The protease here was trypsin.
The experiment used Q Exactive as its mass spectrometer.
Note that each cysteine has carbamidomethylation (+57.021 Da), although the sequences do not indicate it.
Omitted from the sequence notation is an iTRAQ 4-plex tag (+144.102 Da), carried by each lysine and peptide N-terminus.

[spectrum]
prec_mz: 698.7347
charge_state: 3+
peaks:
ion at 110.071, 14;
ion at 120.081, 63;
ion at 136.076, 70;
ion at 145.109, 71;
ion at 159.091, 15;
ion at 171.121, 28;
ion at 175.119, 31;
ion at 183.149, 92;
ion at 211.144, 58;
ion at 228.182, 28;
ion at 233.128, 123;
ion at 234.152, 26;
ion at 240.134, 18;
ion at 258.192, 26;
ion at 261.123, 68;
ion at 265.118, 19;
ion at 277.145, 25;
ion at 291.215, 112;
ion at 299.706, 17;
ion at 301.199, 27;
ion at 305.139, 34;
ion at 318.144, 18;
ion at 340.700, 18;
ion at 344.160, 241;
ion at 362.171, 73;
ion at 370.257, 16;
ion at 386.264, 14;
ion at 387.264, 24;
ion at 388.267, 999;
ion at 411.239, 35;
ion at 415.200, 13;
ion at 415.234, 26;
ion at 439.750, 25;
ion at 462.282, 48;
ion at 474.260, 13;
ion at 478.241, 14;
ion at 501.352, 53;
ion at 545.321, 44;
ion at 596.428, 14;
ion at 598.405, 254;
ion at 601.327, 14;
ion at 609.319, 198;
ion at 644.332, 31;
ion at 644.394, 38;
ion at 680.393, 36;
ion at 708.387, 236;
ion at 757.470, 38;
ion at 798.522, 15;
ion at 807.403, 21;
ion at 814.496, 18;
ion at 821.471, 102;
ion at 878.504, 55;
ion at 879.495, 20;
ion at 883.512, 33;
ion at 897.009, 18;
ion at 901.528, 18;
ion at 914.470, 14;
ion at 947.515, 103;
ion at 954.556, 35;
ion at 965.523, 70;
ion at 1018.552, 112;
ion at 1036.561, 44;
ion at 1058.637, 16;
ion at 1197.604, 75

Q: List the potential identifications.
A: LFGM[+15.9949]VLGSAPYTVPLPK
How sure: 0.99

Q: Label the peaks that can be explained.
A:
- y2, 388.267
- y4, 598.405
- int. PYT-H2O, 344.160
- b5, 708.387
- b4, 609.319
- int. PY-CO, 233.128
- y1, 291.215
- b9-H2O, 1018.552
- b8-H2O, 947.515
- b6, 821.471
- int. PL-CO, 183.149
- int. PYT, 362.171
- intact tag, 145.109
- immonium Y, 136.076
- b8, 965.523
- int. PY, 261.123
- immonium F, 120.081
- int. PL, 211.144
- y3, 501.352
- b3, 462.282
- b4-CH4SO, 545.321
- b9, 1036.561
- b6-CH4SO, 757.470
- a5, 680.393
- b1, 258.192
- int. YT, 265.118
- b8-CH4SO, 901.528
- b7-CH4SO, 814.496
- y4++, 299.706
- y2-H2O, 370.257
- y8, 1058.637
- y6, 798.522

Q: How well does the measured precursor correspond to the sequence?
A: Against the calculated m/z of 698.7352, the error is -0.8 ppm.